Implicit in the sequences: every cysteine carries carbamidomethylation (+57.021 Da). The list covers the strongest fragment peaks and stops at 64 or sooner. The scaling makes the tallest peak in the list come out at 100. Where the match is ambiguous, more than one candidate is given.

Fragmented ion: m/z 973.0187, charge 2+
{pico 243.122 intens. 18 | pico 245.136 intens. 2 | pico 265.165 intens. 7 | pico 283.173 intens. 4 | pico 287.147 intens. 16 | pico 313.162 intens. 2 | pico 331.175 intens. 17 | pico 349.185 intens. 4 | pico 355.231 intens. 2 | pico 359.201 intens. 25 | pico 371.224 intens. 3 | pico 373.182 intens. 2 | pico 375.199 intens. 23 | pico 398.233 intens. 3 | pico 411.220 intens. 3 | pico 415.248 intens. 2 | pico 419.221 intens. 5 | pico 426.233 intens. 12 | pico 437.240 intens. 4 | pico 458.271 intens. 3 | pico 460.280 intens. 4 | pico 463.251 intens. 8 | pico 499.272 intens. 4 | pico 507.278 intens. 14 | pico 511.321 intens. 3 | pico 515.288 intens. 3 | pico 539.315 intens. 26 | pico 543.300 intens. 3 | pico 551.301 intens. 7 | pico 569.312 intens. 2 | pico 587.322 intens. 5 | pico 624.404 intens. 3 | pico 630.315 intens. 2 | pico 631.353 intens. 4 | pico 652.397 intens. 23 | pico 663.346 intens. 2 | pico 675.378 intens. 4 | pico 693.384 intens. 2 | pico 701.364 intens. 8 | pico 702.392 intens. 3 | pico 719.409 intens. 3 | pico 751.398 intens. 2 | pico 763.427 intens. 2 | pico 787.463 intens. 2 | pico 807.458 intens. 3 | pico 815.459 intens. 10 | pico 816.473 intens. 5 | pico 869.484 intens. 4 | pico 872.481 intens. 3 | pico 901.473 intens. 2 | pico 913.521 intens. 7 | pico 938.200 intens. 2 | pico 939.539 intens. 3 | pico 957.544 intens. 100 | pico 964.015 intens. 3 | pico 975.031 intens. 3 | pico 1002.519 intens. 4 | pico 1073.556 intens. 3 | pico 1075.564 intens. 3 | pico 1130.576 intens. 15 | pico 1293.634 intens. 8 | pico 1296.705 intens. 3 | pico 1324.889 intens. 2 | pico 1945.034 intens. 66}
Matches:
#1 SPQLLIYGATSLADGVPSR (confidence 0.99)
Mass error: -4.5 ppm | Intensity explained: 43%
Peak assignments: 359.201: y3; 458.271: y4; 515.288: y5; 630.315: y6; 701.364: y7; 901.473: y9; 1002.519: y10; 1073.556: y11; 1130.576: y12; 1293.634: y13; 426.233: b4; 539.315: b5; 652.397: b6; 815.459: b7; 872.481: b8; 751.398: y15-18^2+; 398.233: a4; 511.321: a5; 624.404: a6; 787.463: a7; 964.015: parent-18^2+; 1945.034: parent; 355.231: int QLL; 816.473: b7 M+1

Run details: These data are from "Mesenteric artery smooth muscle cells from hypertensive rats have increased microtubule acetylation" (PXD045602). Sample from Rattus norvegicus. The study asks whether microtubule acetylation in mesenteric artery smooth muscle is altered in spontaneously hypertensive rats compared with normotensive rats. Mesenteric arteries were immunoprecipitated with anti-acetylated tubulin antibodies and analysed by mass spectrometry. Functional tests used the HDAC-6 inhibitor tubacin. Recorded for this sample: material: mesenteric artery; extract: anti-acetylated tubulin immunoprecipitation, trypsin and Glu-C digest. Enzyme: trypsin. MS used: timsTOF Pro. The software merged each recognised isotope cluster into one peak at charge 1.